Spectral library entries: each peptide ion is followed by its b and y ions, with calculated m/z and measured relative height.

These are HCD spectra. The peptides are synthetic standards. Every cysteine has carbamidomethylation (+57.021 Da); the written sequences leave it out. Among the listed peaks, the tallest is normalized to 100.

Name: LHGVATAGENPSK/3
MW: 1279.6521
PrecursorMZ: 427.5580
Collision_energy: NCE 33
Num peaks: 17
147.113 21 y1
234.145 12 y2
251.150 29 b2
290.166 5 b6++
308.172 23 b3
331.198 66 y3
407.240 19 b4
445.241 37 y4
478.277 36 b5
515.762 7 y11++
524.265 6 b11++
574.283 17 y5
579.325 23 b6
584.291 5 y12++
631.305 100 y6
702.342 36 y7
707.383 5 b8

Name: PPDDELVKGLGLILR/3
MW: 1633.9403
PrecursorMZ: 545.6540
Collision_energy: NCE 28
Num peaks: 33
175.119 5 y1
195.113 1 b2
288.203 3 y2
310.140 2 b3
342.742 1 y6++
371.253 1 y7++
401.287 8 y3
425.167 9 b4
435.300 28 y8++
447.732 2 b8++
476.243 12 b9++
484.834 5 y9++
514.371 7 y4
532.785 9 b10++
541.376 5 y10++
554.209 13 b5
561.295 1 b11++
571.393 51 y5
605.898 8 y11++
617.838 2 b12++
663.411 6 y12++
667.293 27 b6
674.380 3 b13++
684.477 12 y6
720.925 13 y13++
730.922 2 b14++
741.498 71 y7
766.362 51 b7
769.451 100 y14++
869.593 15 y8
894.457 6 b8
951.478 1 b9
968.661 3 y9

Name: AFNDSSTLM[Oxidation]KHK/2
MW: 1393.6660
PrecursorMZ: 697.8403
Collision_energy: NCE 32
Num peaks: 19
147.113 28 y1
219.113 100 b2
284.172 71 y2
333.156 22 b3
412.267 27 y3
430.737 4 y7++
448.183 23 b4
474.253 19 y8++
531.766 16 y9++
535.215 9 b5
559.302 24 y4
588.788 67 y10++
662.322 35 y11++
672.386 15 y5
773.434 26 y6
860.466 45 y7
947.498 58 y8
1062.525 41 y9
1176.568 48 y10

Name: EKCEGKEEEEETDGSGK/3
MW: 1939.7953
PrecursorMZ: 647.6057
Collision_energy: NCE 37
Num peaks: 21
147.113 24 y1
204.134 50 y2
258.145 10 b2
348.188 100 y4
418.175 21 b3
431.192 3 b7++
463.215 40 y5
547.218 4 b4
564.262 72 y6
604.240 13 b5
605.241 7 y11++
669.289 8 y12++
693.305 50 y7
697.799 14 y13++
762.321 10 y14++
822.348 45 y8
842.336 32 y15++
951.390 30 y9
1080.433 26 y10
1209.475 22 y11
1377.547 4 b11

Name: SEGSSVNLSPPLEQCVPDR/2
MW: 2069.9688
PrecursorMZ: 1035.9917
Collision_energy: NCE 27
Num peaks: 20
175.119 4 y1
387.199 16 y3
486.267 2 y4
547.236 3 b6
557.271 2 y9++
605.798 10 y10++
646.298 3 y5
661.279 3 b7
774.356 11 y6
774.363 11 b8
861.395 11 b9
903.399 5 y7
1113.536 6 y9
1168.584 2 b12
1210.589 100 y10
1297.620 41 y11
1297.627 41 b13
1410.705 10 y12
1524.748 14 y13
1623.816 3 y14

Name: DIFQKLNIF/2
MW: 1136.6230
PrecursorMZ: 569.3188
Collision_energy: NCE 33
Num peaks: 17
166.086 100 y1
229.118 66 b2
279.170 20 y2
376.187 10 b3
381.729 1 y6++
393.213 5 y3
430.237 3 b7++
455.263 9 y7++
486.779 2 b8++
504.245 7 b4
506.297 1 y4
634.392 21 y5
745.424 28 b6
762.451 11 y6
859.467 32 b7
909.519 20 y7
972.551 6 b8

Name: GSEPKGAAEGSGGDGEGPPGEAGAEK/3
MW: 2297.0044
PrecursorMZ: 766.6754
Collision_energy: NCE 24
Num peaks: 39
147.113 10 y1
276.155 18 y2
347.193 7 y3
371.156 25 b4
379.688 15 y8++
404.214 26 y4
428.214 77 y9++
456.725 45 y10++
475.251 34 y5
543.247 9 b13++
549.757 14 y12++
600.760 13 b14++
607.270 7 y13++
627.310 5 b7
629.271 21 b15++
635.781 15 y14++
661.315 12 y7
664.292 12 y15++
693.792 67 b16++
698.347 12 b8
722.303 52 b17++
736.318 10 y17++
758.368 74 y8
770.829 27 b18++
827.389 10 b9
855.421 67 y9
912.442 100 y10
947.906 14 b22++
964.435 15 y22++
971.443 11 b11
1011.935 13 b24++
1012.961 13 y23++
1028.464 8 b12
1041.485 9 y11
1076.457 9 b25++
1098.506 13 y12
1200.513 11 b14
1386.577 19 b16
1443.598 20 b17

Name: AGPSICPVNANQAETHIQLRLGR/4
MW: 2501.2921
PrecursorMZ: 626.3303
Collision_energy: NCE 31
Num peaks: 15
129.066 17 b2
226.119 19 b3
313.151 14 b4
547.333 22 y9++
586.265 12 b6
611.854 66 y10++
639.685 93 y17+++
647.373 100 y11++
693.029 48 y18+++
711.402 36 y12++
768.424 64 y13++
803.942 50 y14++
860.964 87 y15++
910.498 30 y16++
959.024 69 y17++

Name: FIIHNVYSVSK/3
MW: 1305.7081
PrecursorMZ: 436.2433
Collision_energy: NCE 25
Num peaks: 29
147.113 6 y1
167.110 1 y3++
210.626 1 y4++
234.145 16 y2
256.155 1 b4++
261.160 12 b2
292.158 2 y5++
313.176 6 b5++
333.213 5 y3
341.692 1 y6++
362.711 2 b6++
374.244 1 b3
398.714 1 y7++
420.245 25 y4
444.242 1 b7++
467.243 58 y8++
487.758 1 b8++
511.303 3 b4
523.785 100 y9++
580.327 36 y10++
583.309 27 y5
625.346 8 b5
682.377 6 y6
724.414 11 b6
796.420 31 y7
887.477 1 b7
933.479 6 y8
974.509 1 b8
1046.563 1 y9